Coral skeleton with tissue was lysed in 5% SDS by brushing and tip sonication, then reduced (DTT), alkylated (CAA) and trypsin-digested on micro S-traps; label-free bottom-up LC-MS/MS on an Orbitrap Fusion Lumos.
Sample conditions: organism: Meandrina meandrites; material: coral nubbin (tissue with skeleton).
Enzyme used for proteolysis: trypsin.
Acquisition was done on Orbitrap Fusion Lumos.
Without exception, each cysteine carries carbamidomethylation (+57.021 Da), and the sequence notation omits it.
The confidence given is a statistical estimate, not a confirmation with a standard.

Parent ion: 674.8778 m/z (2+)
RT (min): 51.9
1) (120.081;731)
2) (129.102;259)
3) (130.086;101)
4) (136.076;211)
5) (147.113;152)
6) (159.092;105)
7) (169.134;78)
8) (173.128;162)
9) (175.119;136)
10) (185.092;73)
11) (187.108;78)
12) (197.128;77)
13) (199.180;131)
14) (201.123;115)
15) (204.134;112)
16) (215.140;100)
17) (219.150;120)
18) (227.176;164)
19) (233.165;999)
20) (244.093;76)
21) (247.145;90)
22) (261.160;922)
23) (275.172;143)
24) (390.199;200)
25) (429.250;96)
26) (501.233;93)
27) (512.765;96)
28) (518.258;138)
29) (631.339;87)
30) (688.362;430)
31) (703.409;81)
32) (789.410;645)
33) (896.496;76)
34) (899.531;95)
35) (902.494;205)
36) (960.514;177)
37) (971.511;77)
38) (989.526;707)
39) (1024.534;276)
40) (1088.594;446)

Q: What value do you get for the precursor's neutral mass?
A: The calculation (m/z − 1.00728) × 2 returns 1347.741 Da.

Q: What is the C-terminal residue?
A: Lysine, K.

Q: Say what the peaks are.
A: y1 +K = 147.113 | y2 +G = 204.134 | y3 +A = 275.172 | y4 +D = 390.199 | y5 +Q = 518.258 | y6 +L = 631.339 | y7 +G = 688.362 | y8 +T = 789.410 | y9 +L = 902.494 | y10 +S = 989.526 | y11 +V = 1088.594 | b2 +LF = 261.160 | y1-H2O = 129.102 | y1-NH3 = 130.086 | y2-NH3 = 187.108 | y5-NH3 = 501.233 | y10-H2O = 971.511 | b4-H2O = 429.250 | a2 = 233.165 | SL-CO internal = 173.128 | LT-H2O internal = 197.128 | SL internal = 201.123 | LT internal = 215.140 | FV-CO internal = 219.150 | QD internal = 244.093 | FV internal = 247.145 | imm F = 120.081

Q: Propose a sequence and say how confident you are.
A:
  LFVSLTGLQDAGK (99%)